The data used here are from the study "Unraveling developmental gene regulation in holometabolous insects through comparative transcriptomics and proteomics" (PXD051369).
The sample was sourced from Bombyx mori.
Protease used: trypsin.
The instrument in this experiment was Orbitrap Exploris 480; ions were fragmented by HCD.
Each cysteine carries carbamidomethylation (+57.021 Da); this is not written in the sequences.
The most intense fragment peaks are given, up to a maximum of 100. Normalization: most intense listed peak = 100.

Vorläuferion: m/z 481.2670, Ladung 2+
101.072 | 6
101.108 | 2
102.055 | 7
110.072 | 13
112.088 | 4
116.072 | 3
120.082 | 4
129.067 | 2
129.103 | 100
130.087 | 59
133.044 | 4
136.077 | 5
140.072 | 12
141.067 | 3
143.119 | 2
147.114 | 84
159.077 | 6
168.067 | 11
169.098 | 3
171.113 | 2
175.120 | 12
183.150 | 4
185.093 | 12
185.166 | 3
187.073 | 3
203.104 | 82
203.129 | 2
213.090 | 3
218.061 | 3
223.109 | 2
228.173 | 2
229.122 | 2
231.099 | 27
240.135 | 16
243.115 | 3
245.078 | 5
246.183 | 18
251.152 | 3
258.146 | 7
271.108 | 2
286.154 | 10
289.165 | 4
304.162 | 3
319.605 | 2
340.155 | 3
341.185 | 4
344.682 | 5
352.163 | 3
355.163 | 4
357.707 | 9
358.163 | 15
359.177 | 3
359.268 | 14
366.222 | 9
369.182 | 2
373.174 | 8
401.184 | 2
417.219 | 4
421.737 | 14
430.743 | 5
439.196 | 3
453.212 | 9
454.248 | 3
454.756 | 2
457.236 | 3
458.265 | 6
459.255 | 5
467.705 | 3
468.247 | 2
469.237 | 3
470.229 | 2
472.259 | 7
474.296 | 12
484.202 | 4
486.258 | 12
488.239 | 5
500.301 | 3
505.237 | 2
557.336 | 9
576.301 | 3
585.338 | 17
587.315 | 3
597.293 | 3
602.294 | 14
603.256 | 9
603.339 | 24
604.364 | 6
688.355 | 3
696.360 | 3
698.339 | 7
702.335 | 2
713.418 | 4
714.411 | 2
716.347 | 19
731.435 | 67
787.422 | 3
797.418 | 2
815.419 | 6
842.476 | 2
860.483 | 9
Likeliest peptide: TEKEDLVK (prob. 0.99)
Calculated mass: 960.5128 Da
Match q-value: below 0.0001
Ions assigned: 101.108 is K immonium, 102.055 is E immonium, 129.103 is y(1)-H2O, 130.087 is y(1)-NH3, 147.114 is y(1), 203.104 is a(2), 213.090 is b(2)-H2O, 228.173 is y(2)-H2O, 229.122 is internal DL, 231.099 is b(2), 240.135 is internal EK-H2O, 245.078 is internal ED, 246.183 is y(2), 258.146 is internal EK, 340.155 is internal EDL-H2O, 341.185 is b(3)-H2O, 355.163 is internal KED-H2O, 357.707 is y(6)-NH3++, 358.163 is internal EDL, 359.268 is y(3), 366.222 is y(6)++, 373.174 is internal KED, 421.737 is y(7)-H2O++, 430.743 is y(7)++, 470.229 is b(4)-H2O, 472.259 is parent-H2O++, 474.296 is y(4), 486.258 is internal KEDL, 488.239 is b(4), 603.339 is y(5), 688.355 is a(6), 698.339 is b(6)-H2O, 713.418 is y(6)-H2O, 714.411 is y(6)-NH3, 716.347 is b(6), 731.435 is y(6), 787.422 is a(7), 815.419 is b(7), 842.476 is y(7)-H2O, 860.483 is y(7)